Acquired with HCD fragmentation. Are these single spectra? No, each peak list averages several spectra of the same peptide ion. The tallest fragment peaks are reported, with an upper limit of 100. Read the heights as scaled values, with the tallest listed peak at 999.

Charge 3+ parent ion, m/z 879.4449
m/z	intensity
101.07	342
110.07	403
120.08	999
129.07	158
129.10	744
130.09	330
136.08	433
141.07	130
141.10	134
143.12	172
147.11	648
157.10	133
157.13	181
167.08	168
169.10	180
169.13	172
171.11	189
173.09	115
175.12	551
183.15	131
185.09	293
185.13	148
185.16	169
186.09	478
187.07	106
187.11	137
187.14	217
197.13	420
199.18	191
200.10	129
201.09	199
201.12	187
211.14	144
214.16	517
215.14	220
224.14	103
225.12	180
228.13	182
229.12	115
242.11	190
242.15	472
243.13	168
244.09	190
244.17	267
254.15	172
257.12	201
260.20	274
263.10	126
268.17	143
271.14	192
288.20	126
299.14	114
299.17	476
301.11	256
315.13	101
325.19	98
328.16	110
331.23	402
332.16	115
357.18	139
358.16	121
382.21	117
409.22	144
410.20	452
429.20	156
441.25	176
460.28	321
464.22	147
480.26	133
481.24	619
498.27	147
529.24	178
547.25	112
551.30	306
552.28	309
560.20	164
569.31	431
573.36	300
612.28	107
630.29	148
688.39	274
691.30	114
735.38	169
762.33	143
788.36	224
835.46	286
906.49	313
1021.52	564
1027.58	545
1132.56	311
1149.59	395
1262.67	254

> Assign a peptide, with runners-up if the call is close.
{"QLGQAAPSFGGTTGTLQDAFDLEALK": "99%"}

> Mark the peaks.
101.07: a1+
120.08: immonium F
129.10: y1-H2O+
130.09: y1-NH3+
141.10: AP-CO internal
143.12: LG-CO internal
147.11: y1+
157.10: PS-CO internal
157.13: AL-CO internal
167.08: PS-H2O internal
169.10: AP internal
171.11: LG internal
173.09: EA-CO internal
185.09: PS internal
185.13: AL internal
186.09: GQ internal
187.07: DA internal
187.14: TL-CO internal
197.13: TL-H2O internal
200.10: QA internal
201.09: EA internal
201.12: DL-CO internal
214.16: a2+
215.14: TL internal
224.14: b2-H2O+
225.12: b2-NH3+
229.12: DL internal
242.15: b2+
243.13: LE internal
244.09: QD internal
257.12: GQA internal
260.20: y2+
263.10: FD internal
271.14: QAA internal
299.17: b3+
315.13: QDA internal
328.16: GQAA internal
331.23: y3+
332.16: PSF internal
357.18: LQD internal
358.16: DLE internal
409.22: b4-H2O+
410.20: b4-NH3+
429.20: DLEA internal
460.28: y4+
480.26: b5-H2O+
481.24: b5-NH3+
498.27: b5+
547.25: PSFGGT internal
551.30: b6-H2O+
552.28: b6-NH3+
569.31: b6+
573.36: y5+
688.39: y6+
735.38: b8-H2O+
835.46: y7+
906.49: y8+
1021.52: y9+
1132.56: y10-NH3+
1149.59: y10+
1262.67: y11+